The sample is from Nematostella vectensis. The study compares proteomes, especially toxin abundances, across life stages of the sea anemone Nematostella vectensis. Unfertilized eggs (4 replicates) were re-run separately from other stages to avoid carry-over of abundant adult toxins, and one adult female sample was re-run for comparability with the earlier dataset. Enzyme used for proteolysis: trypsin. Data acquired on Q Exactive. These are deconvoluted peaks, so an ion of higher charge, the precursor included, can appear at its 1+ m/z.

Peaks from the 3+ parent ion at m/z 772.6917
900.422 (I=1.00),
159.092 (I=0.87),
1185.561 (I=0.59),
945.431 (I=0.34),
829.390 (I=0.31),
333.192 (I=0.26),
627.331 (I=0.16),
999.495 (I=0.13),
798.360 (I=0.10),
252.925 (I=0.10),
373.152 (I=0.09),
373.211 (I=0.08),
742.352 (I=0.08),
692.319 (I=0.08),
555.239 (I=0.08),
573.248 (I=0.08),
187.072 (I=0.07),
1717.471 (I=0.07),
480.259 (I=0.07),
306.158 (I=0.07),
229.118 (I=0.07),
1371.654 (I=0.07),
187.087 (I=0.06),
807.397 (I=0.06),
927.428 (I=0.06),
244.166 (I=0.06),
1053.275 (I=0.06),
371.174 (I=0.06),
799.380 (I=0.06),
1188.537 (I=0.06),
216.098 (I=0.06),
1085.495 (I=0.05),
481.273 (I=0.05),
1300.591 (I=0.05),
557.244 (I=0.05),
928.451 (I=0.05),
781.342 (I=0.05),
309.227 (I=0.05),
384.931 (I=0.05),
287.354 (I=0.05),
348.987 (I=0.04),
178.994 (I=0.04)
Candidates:
* QSIEDPAGFWGEVASDFFWK (prob. 0.99)
PTMs: none
From protein: acetate--CoA ligase (NEMVEDRAFT_v1g184779, A7S2B4)
Residues: 39-58
Protein's organism: Nematostella vectensis
Order not fixed by the main ion series: Q1-S2, I3-D5, P6-G8, W19-K20
Identified fragments: 333.192 is y2 +WK, 480.259 is y3 +F, 627.331 is y4 +F, 742.352 is y5 +D, 829.390 is y6 +S, 900.422 is y7 +A, 999.495 is y8 +V, 1185.561 is y10 +GE, 1371.654 is y11 +W, 216.098 is b2 +QS, 573.248 is b5 +IED, 798.360 is b8 +PAG, 945.431 is b9 +F, 1188.537 is b11 +WG, 1085.495 is y19-H2O(2+), 555.239 is b5-H2O, 781.342 is b8-NH3, 927.428 is b9-H2O, 187.072 is internal GE, 229.118 is internal EV, 373.152 is internal WGE, 159.092 is imm W